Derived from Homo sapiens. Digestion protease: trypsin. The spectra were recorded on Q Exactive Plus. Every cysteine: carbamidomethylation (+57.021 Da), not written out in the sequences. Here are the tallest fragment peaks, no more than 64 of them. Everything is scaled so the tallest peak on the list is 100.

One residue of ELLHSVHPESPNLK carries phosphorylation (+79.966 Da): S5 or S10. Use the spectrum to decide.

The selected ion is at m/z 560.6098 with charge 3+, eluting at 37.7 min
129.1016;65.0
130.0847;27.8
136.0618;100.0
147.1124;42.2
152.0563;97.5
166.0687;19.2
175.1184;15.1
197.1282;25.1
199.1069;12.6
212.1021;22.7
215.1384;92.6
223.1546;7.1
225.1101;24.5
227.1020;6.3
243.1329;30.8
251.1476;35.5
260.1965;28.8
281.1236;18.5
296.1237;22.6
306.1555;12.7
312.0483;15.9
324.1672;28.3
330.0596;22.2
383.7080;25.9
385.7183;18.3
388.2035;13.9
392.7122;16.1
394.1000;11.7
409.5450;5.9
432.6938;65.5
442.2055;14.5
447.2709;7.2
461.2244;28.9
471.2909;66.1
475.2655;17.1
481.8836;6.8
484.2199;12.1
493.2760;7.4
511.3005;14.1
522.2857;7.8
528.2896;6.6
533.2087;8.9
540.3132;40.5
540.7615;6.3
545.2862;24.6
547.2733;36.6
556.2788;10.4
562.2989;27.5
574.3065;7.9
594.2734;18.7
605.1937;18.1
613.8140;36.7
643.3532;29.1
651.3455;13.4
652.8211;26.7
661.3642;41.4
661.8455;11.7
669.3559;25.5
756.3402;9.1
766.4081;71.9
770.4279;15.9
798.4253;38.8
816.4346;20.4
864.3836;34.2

A fit to y7++ at 432.6938, b7 at 816.4346 and y7 at 864.3836 is obtained with S10 and not with S5. Answer: S10 (ELLHSVHPES(ph)PNLK).

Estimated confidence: confident, 99%
Explained peaks: 129.1016 = y1-H2O, 130.0847 = y1-NH3, 147.1124 = y1, 199.1069 = internal PE-CO, 212.1021 = internal PN, 215.1384 = a2, 223.1546 = internal LH-CO, 227.1020 = internal PE, 243.1329 = b2, 251.1476 = internal LH, 260.1965 = y2, 306.1555 = internal HSV-H2O, 324.1672 = internal HSV, 383.7080 = y7-H3PO4++, 394.1000 = internal PES(ph), 432.6938 = y7++, 442.2055 = y11+++, 461.2244 = internal HSVH, 471.2909 = y4, 475.2655 = b4-H2O, 493.2760 = b4, 540.3132 = y5-H3PO4, 545.2862 = y10-H3PO4++, 556.2788 = b10-H3PO4++, 562.2989 = b5-H2O, 594.2734 = y10++, 605.1937 = internal PES(ph)PN, 613.8140 = y11-H3PO4++, 661.3642 = b6-H2O, 669.3559 = y6-H3PO4, 766.4081 = y7-H3PO4, 798.4253 = b7-H2O, 816.4346 = b7, 864.3836 = y7